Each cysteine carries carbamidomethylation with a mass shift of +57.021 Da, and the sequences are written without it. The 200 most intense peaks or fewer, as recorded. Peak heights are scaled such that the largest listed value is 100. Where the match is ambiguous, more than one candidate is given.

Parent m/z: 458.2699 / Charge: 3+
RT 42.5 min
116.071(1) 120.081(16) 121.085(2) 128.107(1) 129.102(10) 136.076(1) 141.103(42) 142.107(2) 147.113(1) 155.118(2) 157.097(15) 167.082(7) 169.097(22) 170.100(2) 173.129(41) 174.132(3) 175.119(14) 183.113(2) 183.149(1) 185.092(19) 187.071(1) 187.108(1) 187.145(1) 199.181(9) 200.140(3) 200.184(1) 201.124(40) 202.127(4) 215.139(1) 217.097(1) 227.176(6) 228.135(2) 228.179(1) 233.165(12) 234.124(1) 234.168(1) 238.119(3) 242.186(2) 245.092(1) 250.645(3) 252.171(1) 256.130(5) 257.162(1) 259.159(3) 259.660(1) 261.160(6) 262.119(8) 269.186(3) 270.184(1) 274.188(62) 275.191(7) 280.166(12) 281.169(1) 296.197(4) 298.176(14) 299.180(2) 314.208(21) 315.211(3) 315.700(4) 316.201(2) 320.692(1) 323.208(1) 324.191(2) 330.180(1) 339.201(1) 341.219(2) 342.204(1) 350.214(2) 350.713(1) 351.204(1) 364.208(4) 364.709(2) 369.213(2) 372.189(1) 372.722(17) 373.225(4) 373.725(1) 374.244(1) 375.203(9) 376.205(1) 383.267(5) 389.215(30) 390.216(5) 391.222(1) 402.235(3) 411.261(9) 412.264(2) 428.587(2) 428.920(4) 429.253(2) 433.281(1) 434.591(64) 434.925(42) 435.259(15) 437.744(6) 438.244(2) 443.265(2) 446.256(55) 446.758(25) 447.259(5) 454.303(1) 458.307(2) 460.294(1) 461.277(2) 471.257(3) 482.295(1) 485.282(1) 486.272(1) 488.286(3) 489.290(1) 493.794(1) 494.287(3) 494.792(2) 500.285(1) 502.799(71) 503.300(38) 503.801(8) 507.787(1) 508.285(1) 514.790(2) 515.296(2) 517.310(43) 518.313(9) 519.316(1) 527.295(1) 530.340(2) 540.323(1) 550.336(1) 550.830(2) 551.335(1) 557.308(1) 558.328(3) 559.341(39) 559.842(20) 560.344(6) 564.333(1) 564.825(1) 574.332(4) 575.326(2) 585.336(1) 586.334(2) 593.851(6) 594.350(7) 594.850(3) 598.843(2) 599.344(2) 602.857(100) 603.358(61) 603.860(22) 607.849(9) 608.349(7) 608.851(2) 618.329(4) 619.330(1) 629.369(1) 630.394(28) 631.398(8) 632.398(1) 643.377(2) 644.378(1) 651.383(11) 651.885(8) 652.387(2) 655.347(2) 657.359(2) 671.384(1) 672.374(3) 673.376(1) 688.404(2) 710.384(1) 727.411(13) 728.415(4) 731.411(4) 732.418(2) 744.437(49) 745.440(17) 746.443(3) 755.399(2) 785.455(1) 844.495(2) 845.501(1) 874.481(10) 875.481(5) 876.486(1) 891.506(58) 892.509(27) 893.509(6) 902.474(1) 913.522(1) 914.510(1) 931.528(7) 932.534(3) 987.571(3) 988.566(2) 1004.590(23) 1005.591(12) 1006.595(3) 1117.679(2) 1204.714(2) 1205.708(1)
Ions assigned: 175.119 y1; 274.188 y2; 389.215 y3; 517.310 y4; 259.159 y4++; 630.394 y5; 315.700 y5++; 744.437 y6; 372.722 y6++; 891.506 y7; 446.256 y7++; 1004.590 y8; 502.799 y8++; 1117.679 y9; 559.341 y9++; 1204.714 y10; 602.857 y10++; 651.383 y11++; 434.591 y11+++; 169.097 b2; 256.130 b3; 369.213 b4; 482.295 b5; 629.369 b6; 257.162 y2-NH3; 372.189 y3-NH3; 500.285 y4-NH3; 250.645 y4-NH3++; 727.411 y6-NH3; 364.208 y6-NH3++; 874.481 y7-NH3; 437.744 y7-NH3++; 987.571 y8-NH3; 493.794 y8-H2O++; 494.287 y8-NH3++; 550.336 y9-H2O++; 550.830 y9-NH3++; 593.851 y10-H2O++; 594.350 y10-NH3++; 238.119 b3-H2O; 351.204 b4-H2O; 141.103 a2; 228.135 a3; 341.219 a4; 454.303 a5; 157.097 int(PS-CO); 167.082 int(PS-H2O); 173.129 int(SL-CO); 183.113 int(SL-H2O); 185.092 int(PS); 199.181 int(LL-CO); 201.124 int(SL); 227.176 int(LL); 233.165 int(LF-CO); 234.124 int(FN-CO); 242.186 int(LK); 261.160 int(LF); 262.119 int(FN); 280.166 int(PSL-H2O); 296.197 int(SLL-H2O); 298.176 int(PSL); 314.208 int(SLL); 374.244 int(LLF); 375.203 int(LFN); 411.261 int(PSLL); 461.277 int(SLLF); 471.257 int(NLKD); 488.286 int(LLFN); 503.300 int(FNLK); 558.328 int(PSLLF); 672.374 int(PSLLFN); 120.081 immonium F; 121.085 immonium F 13C; 142.107 a2 13C; 170.100 b2 13C; 174.132 int(SL-CO) 13C; 200.184 int(LL-CO) 13C; 202.127 int(SL) 13C; 228.179 int(LL) 13C; 234.168 int(LF-CO) 13C; 259.660 y4++ 13C; 275.191 y2 13C; 281.169 int(PSL-H2O) 13C; 299.180 int(PSL) 13C; 315.211 int(SLL) 13C; 316.201 y5++ 13C; 364.709 y6-NH3++ 13C; 373.225 y6++ 13C; 373.725 y6++ 13C2; 376.205 int(LFN) 13C; 390.216 y3 13C; 391.222 y3 13C2; 412.264 int(PSLL) 13C; 434.925 y11+++ 13C; 435.259 y11+++ 13C2; 438.244 y7-NH3++ 13C; 446.758 y7++ 13C; 447.259 y7++ 13C2; 489.290 int(LLFN) 13C; 494.792 y8-NH3++ 13C; 518.313 y4 13C; 519.316 y4 13C2; 551.335 y9-NH3++ 13C; 559.842 y9++ 13C; 560.344 y9++ 13C2; 594.850 y10-NH3++ 13C; 603.358 y10++ 13C; 603.860 y10++ 13C2; 631.398 y5 13C; 632.398 y5 13C2; 651.885 y11++ 13C; 652.387 y11++ 13C2; 673.376 int(PSLLFN) 13C; 728.415 y6-NH3 13C; 745.440 y6 13C; 746.443 y6 13C2; 875.481 y7-NH3 13C; 876.486 y7-NH3 13C2; 892.509 y7 13C; 893.509 y7 13C2; 988.566 y8-NH3 13C; 1005.591 y8 13C; 1006.595 y8 13C2; 1205.708 y10 13C
Best hit: APSLLFNLKDVR, probability 99%
Chemical formula: C63H105N17O17 | Intensity explained: 90% | Bond coverage: 11 of 11

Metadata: Sample details: run type: standard. For these spectra the fragmentation method was HCD. Origin: chemical peptide synthesis.